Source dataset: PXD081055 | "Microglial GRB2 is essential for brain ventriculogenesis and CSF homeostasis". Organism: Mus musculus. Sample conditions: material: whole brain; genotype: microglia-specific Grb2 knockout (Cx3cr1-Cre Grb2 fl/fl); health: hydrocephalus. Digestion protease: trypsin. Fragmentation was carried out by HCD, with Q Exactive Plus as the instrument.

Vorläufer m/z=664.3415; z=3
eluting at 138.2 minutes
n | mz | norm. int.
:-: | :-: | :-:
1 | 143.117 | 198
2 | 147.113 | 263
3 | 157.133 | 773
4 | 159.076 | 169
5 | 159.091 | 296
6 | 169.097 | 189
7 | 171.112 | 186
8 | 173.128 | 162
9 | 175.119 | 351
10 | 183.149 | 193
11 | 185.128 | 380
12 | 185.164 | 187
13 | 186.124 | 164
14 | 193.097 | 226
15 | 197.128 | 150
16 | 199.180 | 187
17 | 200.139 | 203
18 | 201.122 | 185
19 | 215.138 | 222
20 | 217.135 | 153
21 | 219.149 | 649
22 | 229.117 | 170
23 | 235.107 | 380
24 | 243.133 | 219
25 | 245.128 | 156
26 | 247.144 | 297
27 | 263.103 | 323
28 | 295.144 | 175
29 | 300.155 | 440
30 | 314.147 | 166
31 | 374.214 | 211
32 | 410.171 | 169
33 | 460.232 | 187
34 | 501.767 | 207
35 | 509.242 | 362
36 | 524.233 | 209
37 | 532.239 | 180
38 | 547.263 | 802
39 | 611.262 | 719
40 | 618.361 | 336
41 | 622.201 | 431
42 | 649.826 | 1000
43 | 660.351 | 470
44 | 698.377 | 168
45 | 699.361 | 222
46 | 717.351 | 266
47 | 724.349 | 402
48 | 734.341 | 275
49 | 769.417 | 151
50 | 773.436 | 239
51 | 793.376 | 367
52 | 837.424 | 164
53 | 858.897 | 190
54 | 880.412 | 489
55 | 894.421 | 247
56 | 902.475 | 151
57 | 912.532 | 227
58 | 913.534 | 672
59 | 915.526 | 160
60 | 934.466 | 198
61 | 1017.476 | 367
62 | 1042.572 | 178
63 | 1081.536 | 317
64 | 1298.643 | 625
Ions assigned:
175.12: y(1)
374.21: y(3)
717.35: y(6)
880.41: y(7)
1017.48: y(8)
509.24: y(8)(2+)
1298.64: y(11)
649.83: y(11)(2+)
699.36: y(12)(2+)
185.13: b(2)
300.16: b(3)
837.42: y(14)-H2O(2+)
157.13: a(2)
410.17: DFF internal
Sequences that fit:
1. ALDFFVPALHYEVDAQR	0.99
Theoretical neutral mass: 1989.9949 Da | Explained intensity: 30% | Bond coverage: 9 of 16 | Observed mass: 1990.003 Da | Residues the ladder does not order: A1-L2, P7-L9, E12-D14, A15-Q16
Likely co-fragmented peptide: M(+15.99)EDTEPFSAELLSAMM(+15.99)R, charge 3, m/z 663.96; its peaks: y(4) 524.23, y(5) 611.26, b(5) 622.20, y(6) 724.35